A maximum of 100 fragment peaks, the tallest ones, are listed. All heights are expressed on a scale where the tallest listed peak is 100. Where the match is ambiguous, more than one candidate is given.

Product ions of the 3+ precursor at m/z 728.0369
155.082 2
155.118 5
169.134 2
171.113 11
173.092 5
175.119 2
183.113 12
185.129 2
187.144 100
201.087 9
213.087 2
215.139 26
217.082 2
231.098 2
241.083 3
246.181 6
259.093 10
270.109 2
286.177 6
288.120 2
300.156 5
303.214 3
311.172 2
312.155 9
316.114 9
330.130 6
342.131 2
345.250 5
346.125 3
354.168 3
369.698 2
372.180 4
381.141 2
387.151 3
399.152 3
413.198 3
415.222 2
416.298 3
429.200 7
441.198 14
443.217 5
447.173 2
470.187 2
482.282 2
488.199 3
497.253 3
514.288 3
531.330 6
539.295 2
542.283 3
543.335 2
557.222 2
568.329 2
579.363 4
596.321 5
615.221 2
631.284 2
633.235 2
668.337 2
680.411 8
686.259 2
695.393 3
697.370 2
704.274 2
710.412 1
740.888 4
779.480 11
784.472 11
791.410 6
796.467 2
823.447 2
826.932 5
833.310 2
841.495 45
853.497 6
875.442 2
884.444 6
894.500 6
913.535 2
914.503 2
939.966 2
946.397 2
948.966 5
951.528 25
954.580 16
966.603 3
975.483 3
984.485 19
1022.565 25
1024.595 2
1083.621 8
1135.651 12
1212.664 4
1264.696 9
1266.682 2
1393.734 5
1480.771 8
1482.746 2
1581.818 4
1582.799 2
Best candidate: not identified
Precursor neutral mass: 2181.089 Da

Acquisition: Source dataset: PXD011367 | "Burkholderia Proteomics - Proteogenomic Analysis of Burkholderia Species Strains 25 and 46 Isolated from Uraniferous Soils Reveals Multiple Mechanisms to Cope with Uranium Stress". Sampled organism(s): Burkholderia sp. H5.7(2011). Experimental condition: strain: SRS-46; genome: SAMN08567954; material: cells; treatment: untreated (no uranium); dose: 0 µM uranium; time: 1 day; medium: 4 M medium with 0.04% yeast extract. Proteins were cut into peptides with trypsin. Analysis was carried out on Q Exactive.